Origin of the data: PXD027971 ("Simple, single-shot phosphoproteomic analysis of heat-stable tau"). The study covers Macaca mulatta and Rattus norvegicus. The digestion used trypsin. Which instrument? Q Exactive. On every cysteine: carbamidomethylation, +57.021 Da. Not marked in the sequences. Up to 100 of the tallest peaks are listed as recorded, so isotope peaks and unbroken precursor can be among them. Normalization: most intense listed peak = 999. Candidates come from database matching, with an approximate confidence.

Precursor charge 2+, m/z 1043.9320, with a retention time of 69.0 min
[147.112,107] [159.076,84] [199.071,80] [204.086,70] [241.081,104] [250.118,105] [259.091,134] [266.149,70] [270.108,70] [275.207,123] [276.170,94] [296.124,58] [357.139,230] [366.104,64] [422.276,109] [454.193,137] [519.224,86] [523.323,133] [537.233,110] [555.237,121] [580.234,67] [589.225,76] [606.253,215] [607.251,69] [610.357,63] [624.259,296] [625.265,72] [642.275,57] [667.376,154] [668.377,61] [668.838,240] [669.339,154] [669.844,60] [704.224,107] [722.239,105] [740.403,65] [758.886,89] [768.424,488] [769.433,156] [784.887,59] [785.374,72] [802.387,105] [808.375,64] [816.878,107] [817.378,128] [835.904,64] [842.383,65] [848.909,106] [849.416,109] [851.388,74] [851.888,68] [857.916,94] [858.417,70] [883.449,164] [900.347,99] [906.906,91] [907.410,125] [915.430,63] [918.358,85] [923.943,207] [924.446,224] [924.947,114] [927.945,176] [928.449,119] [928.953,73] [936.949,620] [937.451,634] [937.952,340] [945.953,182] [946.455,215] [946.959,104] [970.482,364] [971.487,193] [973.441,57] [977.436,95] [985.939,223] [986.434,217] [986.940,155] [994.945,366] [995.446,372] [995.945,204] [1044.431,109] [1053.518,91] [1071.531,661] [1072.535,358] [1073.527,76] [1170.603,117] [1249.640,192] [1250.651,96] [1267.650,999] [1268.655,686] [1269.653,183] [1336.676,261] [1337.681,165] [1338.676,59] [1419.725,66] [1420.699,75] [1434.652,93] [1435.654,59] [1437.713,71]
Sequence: SAES[Phospho]PTS[Phospho]PVTSDTGSTFKK
How sure: 99%
Chemical formula: C81H133N21O39P2 | Monoisotopic mass: 2085.8545 Da | Mass error: -2.4 ppm | Backbone bonds with an ion: 15 of 18 | Order taken from the database: S1-A2, E3-S4, P5-T6
Identified fragments: 147.112 [y1]; 159.076 [b2]; 270.108 [b3-H2O]; 275.207 [y2]; 276.170 [int FK]; 357.139 [b4-H3PO4]; 366.104 [int S[Phospho]PT]; 422.276 [y3]; 454.193 [b5-H3PO4]; 523.323 [y4]; 555.237 [b6-H3PO4]; 610.357 [y5]; 667.376 [y6]; 668.377 [y6 13C]; 668.838 [y13-H3PO4²⁺]; 669.339 [y13-H3PO4²⁺ 13C]; 669.844 [y13-H3PO4²⁺ 13C2]; 722.239 [b7-H3PO4]; 768.424 [y7]; 769.433 [y7 13C]; 816.878 [y15²⁺]; 817.378 [y15²⁺ 13C]; 851.388 [y16-H3PO4²⁺]; 851.888 [y16-H3PO4²⁺ 13C]; 883.449 [y8]; 918.358 [b9-H3PO4]; 970.482 [y9]; 971.487 [y9 13C]; 994.945 [precursor-H3PO4²⁺]; 995.446 [precursor-H3PO4²⁺ 13C]; 995.945 [precursor-H3PO4²⁺ 13C2]; 1053.518 [y10-H2O]; 1071.531 [y10]; 1072.535 [y10 13C]; 1170.603 [y11]; 1249.640 [y12-H2O]; 1250.651 [y12-H2O 13C]; 1267.650 [y12]; 1268.655 [y12 13C]; 1269.653 [y12 13C2]; 1336.676 [y13-H3PO4]; 1337.681 [y13-H3PO4 13C]; 1338.676 [y13-H3PO4 13C2]; 1434.652 [y13]; 1435.654 [y13 13C]; 1437.713 [y14-H3PO4]